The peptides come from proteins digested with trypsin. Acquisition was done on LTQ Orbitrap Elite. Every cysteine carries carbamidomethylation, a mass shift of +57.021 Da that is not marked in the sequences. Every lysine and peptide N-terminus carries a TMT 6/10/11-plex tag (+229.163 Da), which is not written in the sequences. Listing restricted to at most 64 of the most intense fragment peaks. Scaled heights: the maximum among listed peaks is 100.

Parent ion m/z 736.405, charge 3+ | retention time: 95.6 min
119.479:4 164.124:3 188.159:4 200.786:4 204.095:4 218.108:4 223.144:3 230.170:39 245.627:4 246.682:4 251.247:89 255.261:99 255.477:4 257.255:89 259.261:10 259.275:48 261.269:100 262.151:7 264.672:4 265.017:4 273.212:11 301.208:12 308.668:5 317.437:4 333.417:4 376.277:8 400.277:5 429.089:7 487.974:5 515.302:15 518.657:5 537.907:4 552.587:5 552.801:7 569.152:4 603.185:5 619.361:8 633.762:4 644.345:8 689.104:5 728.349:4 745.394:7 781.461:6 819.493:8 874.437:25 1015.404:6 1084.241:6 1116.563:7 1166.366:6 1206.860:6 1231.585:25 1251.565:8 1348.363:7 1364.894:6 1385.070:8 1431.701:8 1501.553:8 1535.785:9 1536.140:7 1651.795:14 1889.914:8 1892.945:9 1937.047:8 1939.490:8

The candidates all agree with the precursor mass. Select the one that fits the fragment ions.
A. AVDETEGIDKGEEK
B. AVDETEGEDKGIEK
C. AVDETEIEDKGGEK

Answer: C
Matching b and y ions: 7 for A, 7 for B and 10 for C.

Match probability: 0.99
What each peak is: 230.170: intact tag, 1231.585: b9+, 874.437: b6+, 515.302: b3+, 301.208: b1+, 273.212: a1+, 376.277: y1+, 619.361: y4+, 644.345: b4+, 1116.563: b8+, 745.394: b5+, 400.277: b2+